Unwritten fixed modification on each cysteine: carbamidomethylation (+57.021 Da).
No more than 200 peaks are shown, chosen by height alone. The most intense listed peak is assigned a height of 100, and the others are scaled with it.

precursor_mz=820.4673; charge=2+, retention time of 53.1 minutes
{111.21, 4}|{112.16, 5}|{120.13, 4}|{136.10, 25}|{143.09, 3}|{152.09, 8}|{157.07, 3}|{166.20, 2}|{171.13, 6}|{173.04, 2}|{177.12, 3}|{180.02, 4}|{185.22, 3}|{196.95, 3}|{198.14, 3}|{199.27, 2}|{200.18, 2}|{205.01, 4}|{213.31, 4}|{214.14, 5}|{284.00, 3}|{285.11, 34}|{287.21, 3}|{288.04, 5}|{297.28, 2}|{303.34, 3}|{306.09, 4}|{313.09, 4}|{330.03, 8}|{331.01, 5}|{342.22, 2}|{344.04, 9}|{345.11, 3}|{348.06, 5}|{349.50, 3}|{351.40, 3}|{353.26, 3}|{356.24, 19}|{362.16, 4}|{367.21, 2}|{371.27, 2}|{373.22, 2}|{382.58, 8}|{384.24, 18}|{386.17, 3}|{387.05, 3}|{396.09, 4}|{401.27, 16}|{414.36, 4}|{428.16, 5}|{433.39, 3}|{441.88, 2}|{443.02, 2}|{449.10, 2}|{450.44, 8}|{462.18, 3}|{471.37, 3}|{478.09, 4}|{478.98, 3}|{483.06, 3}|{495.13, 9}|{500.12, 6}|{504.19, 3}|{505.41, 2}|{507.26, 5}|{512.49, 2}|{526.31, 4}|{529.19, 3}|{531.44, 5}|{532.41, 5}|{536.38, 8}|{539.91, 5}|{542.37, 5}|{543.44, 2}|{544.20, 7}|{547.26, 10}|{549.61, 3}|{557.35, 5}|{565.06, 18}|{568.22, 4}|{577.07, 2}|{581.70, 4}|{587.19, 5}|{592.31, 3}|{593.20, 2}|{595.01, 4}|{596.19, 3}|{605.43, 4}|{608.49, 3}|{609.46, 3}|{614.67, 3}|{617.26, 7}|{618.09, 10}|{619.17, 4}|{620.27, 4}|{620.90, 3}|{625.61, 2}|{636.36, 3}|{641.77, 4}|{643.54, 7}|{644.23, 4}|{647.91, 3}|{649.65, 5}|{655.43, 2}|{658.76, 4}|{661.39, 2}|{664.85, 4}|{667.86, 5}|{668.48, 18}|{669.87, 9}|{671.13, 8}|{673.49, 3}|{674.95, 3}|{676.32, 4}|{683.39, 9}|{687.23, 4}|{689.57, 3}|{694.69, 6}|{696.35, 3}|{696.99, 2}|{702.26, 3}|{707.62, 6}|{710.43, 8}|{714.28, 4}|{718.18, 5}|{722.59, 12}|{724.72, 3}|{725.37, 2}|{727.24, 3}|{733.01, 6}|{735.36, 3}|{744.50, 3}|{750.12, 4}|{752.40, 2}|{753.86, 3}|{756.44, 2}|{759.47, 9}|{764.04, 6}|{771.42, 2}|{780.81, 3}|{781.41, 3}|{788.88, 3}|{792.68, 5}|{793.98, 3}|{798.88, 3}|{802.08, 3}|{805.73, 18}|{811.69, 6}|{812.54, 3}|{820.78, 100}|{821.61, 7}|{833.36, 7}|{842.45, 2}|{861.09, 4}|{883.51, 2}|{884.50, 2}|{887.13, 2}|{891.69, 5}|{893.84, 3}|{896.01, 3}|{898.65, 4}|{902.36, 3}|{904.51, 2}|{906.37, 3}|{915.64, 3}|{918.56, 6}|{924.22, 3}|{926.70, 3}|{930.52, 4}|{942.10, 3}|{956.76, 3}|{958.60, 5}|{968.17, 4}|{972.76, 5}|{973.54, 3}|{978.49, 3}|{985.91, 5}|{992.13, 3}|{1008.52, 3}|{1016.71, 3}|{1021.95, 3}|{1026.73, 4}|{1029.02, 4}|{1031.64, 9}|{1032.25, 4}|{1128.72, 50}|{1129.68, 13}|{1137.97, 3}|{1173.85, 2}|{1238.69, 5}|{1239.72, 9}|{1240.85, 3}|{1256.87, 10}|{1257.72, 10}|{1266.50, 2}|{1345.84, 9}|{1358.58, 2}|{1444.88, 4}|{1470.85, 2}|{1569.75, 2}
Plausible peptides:
1) GINVQPIIHPAVPER | 99%
Mods: none
Chemical formula: C74H122N22O20
Precursor error: -0.3 ppm
Bonds covered: 10 of 14
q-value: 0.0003
Organism: Methylorubrum extorquens
Observed mass: 1638.920 Da
Explained peaks:
m/z 401.27: y3
m/z 500.12: y4
m/z 668.48: y6
m/z 805.73: y7
m/z 918.56: y8
m/z 1031.64: y9
m/z 1128.72: y10
m/z 565.06: y10^2
m/z 1256.87: y11
m/z 171.13: b2
m/z 285.11: b3
m/z 384.24: b4
m/z 609.46: b6
m/z 722.59: b7
m/z 972.76: b9
m/z 1239.72: b12
m/z 287.21: y2-NH3
m/z 367.21: b4-NH3
m/z 592.31: b6-NH3
m/z 143.09: a2
m/z 356.24: a4
m/z 811.69: p-H2O^2
m/z 1129.68: y10 iso1
m/z 1240.85: b12 iso1
m/z 1257.72: y11 iso1

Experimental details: The biological source of the sample is Methylorubrum extorquens PA1. Conditions of this sample: strain: PA1; material: bacterial cells. Proteins were proteolysed with trypsin. The fragmentation method was HCD, and the measurements were made on Orbitrap Fusion. Expect fragment mass errors of up to 0.5 m/z.